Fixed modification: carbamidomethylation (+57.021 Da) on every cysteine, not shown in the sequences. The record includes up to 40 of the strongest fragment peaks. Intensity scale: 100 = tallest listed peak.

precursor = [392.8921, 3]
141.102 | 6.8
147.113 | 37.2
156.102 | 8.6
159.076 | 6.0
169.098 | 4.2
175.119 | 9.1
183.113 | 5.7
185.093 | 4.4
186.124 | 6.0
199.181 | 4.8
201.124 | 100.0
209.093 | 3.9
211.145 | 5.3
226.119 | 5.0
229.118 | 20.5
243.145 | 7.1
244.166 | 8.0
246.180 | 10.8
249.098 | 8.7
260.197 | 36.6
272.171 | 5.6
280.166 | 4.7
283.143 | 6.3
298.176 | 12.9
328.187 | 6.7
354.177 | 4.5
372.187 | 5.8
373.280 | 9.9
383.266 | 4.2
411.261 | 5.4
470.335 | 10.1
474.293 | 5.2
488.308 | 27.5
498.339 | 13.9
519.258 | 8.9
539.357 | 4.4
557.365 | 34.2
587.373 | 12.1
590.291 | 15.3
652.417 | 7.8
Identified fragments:
147.113	y1
260.197	y2
373.280	y3
488.308	y4
587.373	y5
243.145	b2
372.187	b3
519.258	b4
590.291	b5
226.119	b2-NH3
354.177	b3-H2O
328.187	internal VDI
ID: NKEFAVDIIK
Conf.: very high
Modified residues: none
Monoisotopic mass: 1175.6550 Da
Explained intensity: 35%
Bond coverage: 8 of 9
Organism: Rattus norvegicus
Residues the ladder does not order: N1-K2

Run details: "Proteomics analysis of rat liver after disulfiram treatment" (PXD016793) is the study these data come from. The biological source of the sample is Rattus norvegicus. Digestion enzyme: trypsin. The instrument in this experiment was Q Exactive; ions were fragmented by HCD.